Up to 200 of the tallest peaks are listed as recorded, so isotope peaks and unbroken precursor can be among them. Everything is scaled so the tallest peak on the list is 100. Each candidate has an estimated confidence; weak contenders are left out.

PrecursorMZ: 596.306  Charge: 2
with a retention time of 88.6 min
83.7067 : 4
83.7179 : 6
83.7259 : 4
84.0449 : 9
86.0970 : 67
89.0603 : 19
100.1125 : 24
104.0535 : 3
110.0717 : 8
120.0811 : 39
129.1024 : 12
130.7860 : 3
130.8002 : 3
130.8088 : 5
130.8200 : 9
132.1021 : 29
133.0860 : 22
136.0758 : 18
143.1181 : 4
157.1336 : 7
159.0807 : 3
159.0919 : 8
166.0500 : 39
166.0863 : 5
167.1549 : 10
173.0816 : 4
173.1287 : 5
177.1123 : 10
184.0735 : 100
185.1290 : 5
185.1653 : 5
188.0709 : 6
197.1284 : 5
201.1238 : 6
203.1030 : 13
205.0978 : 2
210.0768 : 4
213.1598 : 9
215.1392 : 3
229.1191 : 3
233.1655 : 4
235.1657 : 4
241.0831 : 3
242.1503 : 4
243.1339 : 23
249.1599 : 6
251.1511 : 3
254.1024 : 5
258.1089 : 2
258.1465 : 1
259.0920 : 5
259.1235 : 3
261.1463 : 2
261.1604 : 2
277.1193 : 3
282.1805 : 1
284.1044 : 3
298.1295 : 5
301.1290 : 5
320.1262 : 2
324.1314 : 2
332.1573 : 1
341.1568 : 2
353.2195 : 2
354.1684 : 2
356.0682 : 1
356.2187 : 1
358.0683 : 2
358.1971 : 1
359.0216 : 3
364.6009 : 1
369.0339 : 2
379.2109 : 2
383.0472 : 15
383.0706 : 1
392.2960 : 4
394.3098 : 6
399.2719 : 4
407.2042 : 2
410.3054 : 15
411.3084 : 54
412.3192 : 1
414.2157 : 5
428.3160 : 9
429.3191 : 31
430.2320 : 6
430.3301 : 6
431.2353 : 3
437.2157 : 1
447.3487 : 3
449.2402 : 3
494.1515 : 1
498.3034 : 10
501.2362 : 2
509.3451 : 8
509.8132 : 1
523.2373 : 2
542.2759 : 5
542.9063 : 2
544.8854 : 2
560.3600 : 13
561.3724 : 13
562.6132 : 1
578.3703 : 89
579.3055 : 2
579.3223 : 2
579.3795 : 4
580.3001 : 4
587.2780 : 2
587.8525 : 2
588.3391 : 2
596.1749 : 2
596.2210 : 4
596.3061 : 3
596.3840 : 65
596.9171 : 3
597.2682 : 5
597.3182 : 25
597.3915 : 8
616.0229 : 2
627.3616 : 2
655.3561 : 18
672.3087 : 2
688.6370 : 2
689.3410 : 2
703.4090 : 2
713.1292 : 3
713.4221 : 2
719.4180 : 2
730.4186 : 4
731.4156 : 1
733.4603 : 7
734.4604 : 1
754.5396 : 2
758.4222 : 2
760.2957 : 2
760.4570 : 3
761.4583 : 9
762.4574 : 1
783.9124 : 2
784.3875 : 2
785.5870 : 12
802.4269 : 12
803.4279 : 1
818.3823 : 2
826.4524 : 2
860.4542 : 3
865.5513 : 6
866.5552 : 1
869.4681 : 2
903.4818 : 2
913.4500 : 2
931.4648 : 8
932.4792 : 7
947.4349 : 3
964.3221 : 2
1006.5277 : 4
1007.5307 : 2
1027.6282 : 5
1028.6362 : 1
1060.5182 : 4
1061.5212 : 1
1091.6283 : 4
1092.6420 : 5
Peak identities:
132.1021 → y1
261.1463 → y2
301.1290 → b2
414.2157 → b3
542.2759 → b4
655.3561 → b5
802.4269 → b6
931.4648 → b7
1060.5182 → b8
243.1339 → y2-H2O
913.4500 → b7-H2O
627.3616 → a5
596.3061 → p++
379.2109 → int. HLQ
84.0449 → immonium E-H2O
86.0970 → immonium L/I
110.0717 → immonium H
120.0811 → immonium F
136.0758 → immonium Y
803.4279 → b6 13C
1061.5212 → b8 13C
Leading candidate: YHLQLFEEL 0.99
Modifications: none
Elemental formula: C57H82N12O16
Intensity explained: 21%
Backbone bonds with an ion: 7 of 8
Source protein: Pyruvate kinase PKM (PKM, P14618)
Position in protein: 390-398
Taxon: Homo sapiens

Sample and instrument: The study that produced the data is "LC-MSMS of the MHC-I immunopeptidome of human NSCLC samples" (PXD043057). Derived from Homo sapiens. Experimental condition: material: lung tumor tissue; clinical group: non-small cell lung carcinoma; extract: MHC class I immunoprecipitation (W6/32), eluted peptides. Protease digestion: not performed. Instrument used: orbitrap.